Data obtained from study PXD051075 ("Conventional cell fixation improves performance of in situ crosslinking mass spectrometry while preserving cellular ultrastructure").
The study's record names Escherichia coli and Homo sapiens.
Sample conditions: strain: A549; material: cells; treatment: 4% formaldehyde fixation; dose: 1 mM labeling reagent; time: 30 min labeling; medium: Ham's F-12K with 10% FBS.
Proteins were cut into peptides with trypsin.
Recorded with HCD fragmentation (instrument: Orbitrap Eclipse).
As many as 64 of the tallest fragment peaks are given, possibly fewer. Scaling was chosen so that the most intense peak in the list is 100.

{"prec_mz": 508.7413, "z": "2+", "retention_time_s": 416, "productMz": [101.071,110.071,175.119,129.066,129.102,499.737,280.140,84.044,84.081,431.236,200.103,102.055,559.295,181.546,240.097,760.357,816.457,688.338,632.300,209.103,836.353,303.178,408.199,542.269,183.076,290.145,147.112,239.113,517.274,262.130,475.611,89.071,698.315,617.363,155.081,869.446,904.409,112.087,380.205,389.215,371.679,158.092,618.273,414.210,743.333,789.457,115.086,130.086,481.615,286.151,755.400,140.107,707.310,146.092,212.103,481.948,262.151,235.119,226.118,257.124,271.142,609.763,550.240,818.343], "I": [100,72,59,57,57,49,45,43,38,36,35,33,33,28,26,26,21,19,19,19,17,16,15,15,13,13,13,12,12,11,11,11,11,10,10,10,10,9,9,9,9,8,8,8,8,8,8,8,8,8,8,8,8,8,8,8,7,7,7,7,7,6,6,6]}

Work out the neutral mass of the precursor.
1015.468 Da, found by subtracting 1.00728 from the m/z and multiplying the difference by 2.

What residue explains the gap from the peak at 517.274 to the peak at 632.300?
The gap amounts to 115.026; the matching residue is aspartate (D) at residue mass 115.027.

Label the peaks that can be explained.
  101.071 a(1)
  175.119 y(1)
  499.737 parent-H2O^2+
  84.044 imm. Q-NH3
  240.097 b(2)-NH3
  760.357 y(6)
  632.300 y(5)
  290.145 y(2)
  239.113 b(2)-H2O
  517.274 y(4)
  112.087 imm. R-NH3
  389.215 y(3)
  371.679 y(6)-H2O^2+
  158.092 y(1)-NH3
  743.333 y(6)-NH3
  257.124 b(2)

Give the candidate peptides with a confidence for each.
QQQDQVDR
Estimated probability: 99%
Another precursor seems to contribute: GAAAHPDSEEQQQR, charge 3, m/z 508.57; its peaks: b(2) 129.066, b(3) 200.103, b(4) 271.142, y(2) 303.178, b(5) 408.199, y(3) 431.236, y(4) 559.295, y(5) 688.338, b(8) 707.310, b(9) 836.353, y(7) 904.409